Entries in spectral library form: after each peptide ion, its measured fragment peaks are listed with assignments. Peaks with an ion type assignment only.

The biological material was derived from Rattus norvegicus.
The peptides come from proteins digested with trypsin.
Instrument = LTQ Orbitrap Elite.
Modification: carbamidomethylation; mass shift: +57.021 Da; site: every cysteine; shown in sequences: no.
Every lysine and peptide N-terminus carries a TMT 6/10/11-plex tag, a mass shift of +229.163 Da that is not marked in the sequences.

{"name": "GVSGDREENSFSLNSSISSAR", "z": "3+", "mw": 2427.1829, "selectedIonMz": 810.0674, "productMz": [175.119, 230.170, 804.396, 645.342, 892.432, 1021.527, 804.060, 821.410, 861.417, 747.857, 707.371, 948.446, 1168.597, 420.221, 120.081, 939.944, 630.805, 158.093, 1370.673, 934.493, 690.338, 533.304, 1255.627, 913.455, 229.130, 1042.495, 1369.671, 939.441, 386.260, 403.193, 112.087], "i": [100.00, 81.40, 72.88, 67.74, 51.17, 49.57, 43.54, 43.42, 40.78, 38.60, 37.30, 35.21, 31.61, 30.84, 30.33, 29.61, 27.61, 26.96, 26.61, 24.77, 23.50, 23.17, 21.61, 21.60, 21.54, 21.28, 21.17, 20.86, 18.99, 18.04, 17.17], "annotation": ["y1", "whole tag", "b13²⁺", "b5", "y16²⁺", "y10", "p-H2O³⁺", "y8", "b14²⁺", "b12²⁺", "y7", "b16²⁺", "y11", "y4", "imm. F", "b16-NH3²⁺", "b10²⁺", "y1-NH3", "y13 M+1", "y9", "y7-NH3", "y5", "y12", "b7-NH3", "y2-NH3", "b8-NH3", "y13", "b16-H2O²⁺", "b2", "y4-NH3", "imm. R-NH3"]}
Probability correct: 99%

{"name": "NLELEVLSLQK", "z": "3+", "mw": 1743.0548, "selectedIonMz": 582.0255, "productMz": [828.467, 376.276, 586.339, 504.334, 230.170, 927.538, 704.457, 699.424, 102.055, 617.424, 686.437, 173.128, 487.308, 229.118, 817.542, 457.298, 201.124, 344.213], "i": [100.00, 65.19, 46.90, 45.51, 41.77, 40.11, 38.60, 36.33, 27.91, 16.97, 14.22, 13.76, 12.95, 11.74, 11.36, 9.67, 8.72, 6.24], "annotation": ["b5", "y1", "b3", "y2", "whole tag", "b6", "y4", "b4", "imm. E", "y3", "y4-H2O", "LS-CO internal", "y2-NH3", "EV internal", "y5", "b2", "LS internal", "b1"]}
Probability correct: 99%

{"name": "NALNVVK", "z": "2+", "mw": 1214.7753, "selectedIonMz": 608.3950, "productMz": [230.170, 376.276, 344.213, 642.377, 415.250, 475.344, 741.448, 688.455, 528.334, 599.882, 840.512, 387.255, 574.413, 801.540, 872.577, 316.218, 500.340, 713.453], "i": [100.00, 39.40, 24.17, 23.44, 22.03, 19.45, 19.15, 15.71, 15.69, 12.93, 12.37, 10.14, 8.72, 7.75, 7.29, 5.37, 5.00, 4.29], "annotation": ["whole tag", "y1", "b1", "b4", "b2", "y2", "b5", "y4", "b3", "p-NH3²⁺", "b6", "a2", "y3", "y5", "y6", "a1", "a3", "a5"]}
Probability correct: 99%

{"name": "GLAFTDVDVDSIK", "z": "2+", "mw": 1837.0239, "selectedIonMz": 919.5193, "productMz": [230.170, 376.276, 576.392, 471.313, 834.454, 400.276, 1262.651, 287.192, 1048.553, 618.382, 790.487, 372.281, 590.385, 1004.585, 1220.658, 489.360, 719.436, 443.320, 1349.722], "i": [100.00, 92.49, 89.38, 69.09, 65.51, 61.82, 44.37, 42.82, 41.14, 35.01, 26.00, 25.94, 25.18, 24.53, 22.26, 22.23, 19.72, 19.25, 16.39], "annotation": ["whole tag", "y1", "y3", "b3", "b6", "b2", "b10", "b1", "b8", "b4", "y5", "a2", "a4", "y7", "y9", "y2", "b5", "a3", "y10-H2O"]}
Probability correct: 99%

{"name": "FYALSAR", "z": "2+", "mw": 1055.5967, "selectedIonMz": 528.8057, "productMz": [230.170, 175.119, 611.339, 540.302, 158.092, 724.424, 377.239, 680.373, 316.161, 811.456, 349.244, 517.310, 793.445, 229.129, 136.076, 112.087, 246.156, 235.107, 120.081, 159.076, 696.428, 583.344, 512.306, 333.188, 429.247, 446.271, 519.801], "i": [100.00, 86.95, 68.00, 37.84, 34.98, 30.92, 29.67, 23.67, 21.02, 18.34, 14.98, 14.36, 13.90, 13.87, 12.72, 11.37, 10.12, 9.44, 9.33, 8.46, 8.46, 7.87, 7.57, 7.31, 6.63, 6.37, 6.03], "annotation": ["whole tag", "y1", "b3", "b2", "y1-NH3", "b4", "b1", "y6", "y3-NH3", "b5", "a1", "y5", "b5-H2O", "y2-NH3", "imm. Y", "imm. R-NH3", "y2", "YA internal", "imm. F", "SA internal", "a4", "a3", "a2", "y3", "y4-NH3", "y4", "p-H2O²⁺"]}
Probability correct: 99%